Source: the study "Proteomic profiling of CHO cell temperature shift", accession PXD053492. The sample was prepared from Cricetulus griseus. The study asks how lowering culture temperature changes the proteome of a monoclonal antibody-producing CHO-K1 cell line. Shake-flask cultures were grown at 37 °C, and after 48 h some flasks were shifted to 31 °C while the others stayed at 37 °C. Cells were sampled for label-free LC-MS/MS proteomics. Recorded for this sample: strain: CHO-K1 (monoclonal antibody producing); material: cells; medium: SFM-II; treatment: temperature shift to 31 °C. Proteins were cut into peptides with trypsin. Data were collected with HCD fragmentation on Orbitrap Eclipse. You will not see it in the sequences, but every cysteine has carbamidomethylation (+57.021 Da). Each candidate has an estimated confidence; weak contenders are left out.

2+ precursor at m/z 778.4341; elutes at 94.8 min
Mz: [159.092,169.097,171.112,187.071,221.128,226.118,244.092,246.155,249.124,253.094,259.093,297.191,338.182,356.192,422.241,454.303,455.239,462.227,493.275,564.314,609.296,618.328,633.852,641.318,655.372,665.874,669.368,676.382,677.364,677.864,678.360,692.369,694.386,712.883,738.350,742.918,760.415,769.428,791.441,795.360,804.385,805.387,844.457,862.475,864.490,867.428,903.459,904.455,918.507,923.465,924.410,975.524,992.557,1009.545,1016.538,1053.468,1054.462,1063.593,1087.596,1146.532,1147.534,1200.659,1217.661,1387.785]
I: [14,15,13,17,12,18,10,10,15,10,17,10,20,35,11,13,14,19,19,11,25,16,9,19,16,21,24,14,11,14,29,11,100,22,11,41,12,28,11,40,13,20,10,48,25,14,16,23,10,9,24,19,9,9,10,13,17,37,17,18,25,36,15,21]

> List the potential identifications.
APGPGLAQGLPQLHSL
Estimated probability: 0.99
Alternatives: none in contention

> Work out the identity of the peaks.
694.386 = y6, 862.475 = b10, 742.918 = y15++, 1063.593 = y10, 1200.659 = b13, 356.192 = y3, 769.428 = parent-H2O++, 864.490 = y8, 669.368 = b14++, 712.883 = b15++, 1387.785 = y14, 665.874 = y13++, 338.182 = y3-H2O, 975.524 = y9-NH3, 493.275 = b6, 226.118 = b3, 1087.596 = b12, 169.097 = b2, 676.382 = y6-H2O, 171.112 = internal GL, 692.369 = b8, 564.314 = b7, 422.241 = internal PGPGL, 677.364 = y6-NH3, 844.457 = b10-H2O, 992.557 = y9

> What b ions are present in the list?
b2, b3, b6, b7, b8, b10, b12, b13, b14 and b15.

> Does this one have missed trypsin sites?
No site was missed.

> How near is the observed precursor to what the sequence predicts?
The m/z calculates to 778.4332, so the error is +1.2 ppm.

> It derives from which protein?
Leucine rich repeat containing 47 (A0A8C2M7L6), residues 126 to 141; it is shared, with other genes numbering 2.